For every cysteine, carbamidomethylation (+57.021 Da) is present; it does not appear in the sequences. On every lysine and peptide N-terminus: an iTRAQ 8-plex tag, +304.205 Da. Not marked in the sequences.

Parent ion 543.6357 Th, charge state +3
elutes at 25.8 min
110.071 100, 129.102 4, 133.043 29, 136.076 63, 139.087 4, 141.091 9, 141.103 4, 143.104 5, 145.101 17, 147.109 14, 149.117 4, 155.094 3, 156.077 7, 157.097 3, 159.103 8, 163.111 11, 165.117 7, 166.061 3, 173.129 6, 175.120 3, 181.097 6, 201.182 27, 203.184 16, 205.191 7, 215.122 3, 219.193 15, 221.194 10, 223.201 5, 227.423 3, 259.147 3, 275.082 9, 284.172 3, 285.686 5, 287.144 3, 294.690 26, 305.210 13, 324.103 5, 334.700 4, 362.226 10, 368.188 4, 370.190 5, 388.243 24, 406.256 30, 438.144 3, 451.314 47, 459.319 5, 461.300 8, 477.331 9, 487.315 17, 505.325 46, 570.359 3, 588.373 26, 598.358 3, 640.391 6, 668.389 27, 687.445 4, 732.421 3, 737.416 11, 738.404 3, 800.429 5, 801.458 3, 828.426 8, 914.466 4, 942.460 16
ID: TVYCNVHK (99%)
Mods: only the fixed ones
Formula: C58[13C]14H117N19[15N]2O19S
Explained intensity: 59%
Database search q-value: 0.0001
Precursor neutral mass: 1627.885 Da
Order taken from the database: C4-N5
Peak assignments:
* 110.071 = imm. H
* 133.043 = imm. C(cam)
* 136.076 = imm. Y
* 294.690 = y2^2
* 305.210 = whole tag
* 406.256 = b1
* 438.144 = int YCN
* 451.314 = y1
* 477.331 = a2
* 487.315 = b2-H2O
* 505.325 = b2
* 570.359 = y2-H2O
* 588.373 = y2
* 640.391 = a3
* 668.389 = b3
* 687.445 = y3
* 914.466 = a5
* 942.460 = b5

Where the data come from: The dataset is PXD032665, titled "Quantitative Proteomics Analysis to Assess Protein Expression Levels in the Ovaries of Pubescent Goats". Source species: Capra hircus. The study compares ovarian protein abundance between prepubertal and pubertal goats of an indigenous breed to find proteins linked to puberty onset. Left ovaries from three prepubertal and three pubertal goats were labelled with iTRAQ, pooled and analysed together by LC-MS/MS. The protease here was trypsin. The instrument in this experiment was Q Exactive HF.